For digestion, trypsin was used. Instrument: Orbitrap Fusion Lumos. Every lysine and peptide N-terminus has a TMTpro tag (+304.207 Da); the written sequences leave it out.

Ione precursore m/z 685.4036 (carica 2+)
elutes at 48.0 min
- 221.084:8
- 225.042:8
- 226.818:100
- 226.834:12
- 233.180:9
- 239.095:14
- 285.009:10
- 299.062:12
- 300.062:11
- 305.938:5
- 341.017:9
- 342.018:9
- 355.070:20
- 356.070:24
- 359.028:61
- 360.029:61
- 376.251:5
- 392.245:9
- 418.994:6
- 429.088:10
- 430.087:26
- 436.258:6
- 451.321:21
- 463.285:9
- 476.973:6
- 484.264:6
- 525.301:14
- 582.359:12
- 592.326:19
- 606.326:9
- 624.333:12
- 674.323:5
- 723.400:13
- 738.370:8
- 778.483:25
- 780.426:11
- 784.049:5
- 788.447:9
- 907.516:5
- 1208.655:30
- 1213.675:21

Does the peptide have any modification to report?
No, none.

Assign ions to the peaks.
b1: 392.245
y1: 451.321
b2: 463.285
y2: 582.359
b3: 592.326
y4: 778.483
b5: 788.447
y5: 907.516

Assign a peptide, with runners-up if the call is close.
SAEPVMK
Estimated confidence: high

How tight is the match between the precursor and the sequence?
We calculate m/z 685.4039, so the error is -0.4 ppm.

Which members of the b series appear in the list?
b1, b2, b3 and b5.

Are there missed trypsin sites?
No missed sites.

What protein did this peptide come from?
Adventurous gliding motility protein U (agmU, Q6MMZ1), residues 463 to 469.